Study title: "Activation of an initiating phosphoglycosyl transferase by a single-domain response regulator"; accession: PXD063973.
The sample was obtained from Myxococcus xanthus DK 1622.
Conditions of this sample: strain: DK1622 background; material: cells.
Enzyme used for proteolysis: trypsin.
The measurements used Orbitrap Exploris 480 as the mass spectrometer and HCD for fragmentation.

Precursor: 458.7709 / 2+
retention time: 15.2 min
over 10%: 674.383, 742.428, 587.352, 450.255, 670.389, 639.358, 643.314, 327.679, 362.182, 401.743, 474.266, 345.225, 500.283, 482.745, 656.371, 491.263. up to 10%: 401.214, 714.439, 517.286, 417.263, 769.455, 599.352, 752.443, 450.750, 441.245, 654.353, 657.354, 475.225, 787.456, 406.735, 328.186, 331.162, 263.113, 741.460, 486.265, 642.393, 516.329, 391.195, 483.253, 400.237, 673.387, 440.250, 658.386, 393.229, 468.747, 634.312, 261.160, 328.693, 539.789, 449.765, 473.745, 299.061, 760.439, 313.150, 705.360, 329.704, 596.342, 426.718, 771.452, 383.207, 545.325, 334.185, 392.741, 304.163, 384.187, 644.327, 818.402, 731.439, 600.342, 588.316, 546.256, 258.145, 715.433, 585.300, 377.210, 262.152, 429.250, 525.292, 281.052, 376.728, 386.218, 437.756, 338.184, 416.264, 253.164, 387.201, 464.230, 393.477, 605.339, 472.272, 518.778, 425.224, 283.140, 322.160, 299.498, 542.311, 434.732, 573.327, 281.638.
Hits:
1. FIRVPER | 99%
Modified residues: none
Formula: C42H69N13O10
Precursor error: -1.9 ppm
Backbone bonds with an ion: 6 of 6
Protein match: Calcineurin-like phosphoesterase domain-containing protein (MXAN_4186, Q1D4R2)
Neutral mass: 915.527 Da
Assignments:
742.428 b_6
450.255 p-NH3 2+
639.358 y_5-NH3
500.283 y_4
656.371 y_5
401.214 y_3
417.263 b_3
769.455 y_6
752.443 y_6-NH3
516.329 b_4
483.253 y_4-NH3
400.237 b_3-NH3
261.160 b_2
328.693 y_5 2+
449.765 p-H2O 2+
383.207 y_3-H2O
304.163 y_2
384.187 y_3-NH3
376.728 y_6-NH3 2+